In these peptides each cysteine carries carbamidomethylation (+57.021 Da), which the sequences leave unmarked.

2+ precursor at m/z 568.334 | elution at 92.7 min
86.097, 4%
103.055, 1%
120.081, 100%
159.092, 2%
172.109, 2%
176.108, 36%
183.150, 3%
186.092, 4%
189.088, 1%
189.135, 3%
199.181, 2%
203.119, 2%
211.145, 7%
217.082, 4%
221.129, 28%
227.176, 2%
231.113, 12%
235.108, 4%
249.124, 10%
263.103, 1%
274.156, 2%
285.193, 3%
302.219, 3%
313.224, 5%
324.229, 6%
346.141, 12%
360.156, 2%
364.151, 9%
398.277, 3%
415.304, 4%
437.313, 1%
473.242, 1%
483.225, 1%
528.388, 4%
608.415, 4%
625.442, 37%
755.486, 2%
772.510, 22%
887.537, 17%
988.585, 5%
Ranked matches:
- FTDFPLLIR(+14.02) - 0.90
PTMs: methylation on R9
Backbone bonds with an ion: 8 of 8
Protein: Nitrite oxidoreductase subunit A (narG, Q1PZD8)
Species: Kuenenia stuttgartiensis
Peak assignments: immonium L/I = 86.097, immonium F = 120.081, y1-NH3 = 172.109, PL-CO internal = 183.150, TD-CO internal = 189.088, y1 = 189.135, LL-CO internal = 199.181, PL internal = 211.145, TD internal = 217.082, a2 = 221.129, LL internal = 227.176, b2-H2O = 231.113, DF-CO internal = 235.108, b2 = 249.124, DF internal = 263.103, y2-NH3 = 285.193, y2 = 302.219, y5²⁺ = 313.224, PLL internal = 324.229, b3-H2O = 346.141, DFP internal = 360.156, b3 = 364.151, y3-NH3 = 398.277, y3 = 415.304, PLLI internal = 437.313, DFPL internal = 473.242, y4 = 528.388, y5-NH3 = 608.415, y5 = 625.442, y6-NH3 = 755.486, y6 = 772.510, y7 = 887.537, y8 = 988.585

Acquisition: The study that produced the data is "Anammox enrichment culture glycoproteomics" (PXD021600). The study covers Candidatus Kuenenia stuttgartensis and Candidatus Brocadia sapporoensis. The study characterises the surface-layer protein glycosylation of anammox bacteria, mainly Ca. Kuenenia stuttgartiensis, using a new untargeted glycoproteomics approach that bins glycan masses from high-resolution shotgun proteomics data. Enrichment culture biomass and a gel-isolated putative surface-layer protein of Ca. Brocadia sapporoensis were analysed. Sample details: material: enrichment culture biomass. The digesting enzyme was trypsin. Spectra from Q Exactive, fragmentation method HCD.